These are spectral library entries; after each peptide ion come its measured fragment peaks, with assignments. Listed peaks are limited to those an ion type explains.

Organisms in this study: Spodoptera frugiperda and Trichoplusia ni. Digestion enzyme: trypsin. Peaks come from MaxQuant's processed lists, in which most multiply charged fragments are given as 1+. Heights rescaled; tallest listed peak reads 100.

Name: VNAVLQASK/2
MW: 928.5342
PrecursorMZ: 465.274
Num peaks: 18
129.102 93 y1-18
130.086 37 y1-17
147.113 46 y1
186.123 21 a2
197.092 39 b2-17
214.119 94 b2
234.145 32 y2
268.128 19 b3-17
285.156 63 b3
305.182 63 y3
313.187 18 int(LQA)
412.259 13 int(AVLQ)
415.231 13 y4-18
416.214 30 y4-17
546.325 100 y5
645.393 44 y6
716.432 52 y7
830.475 35 y8
Estimated confidence: high, 99%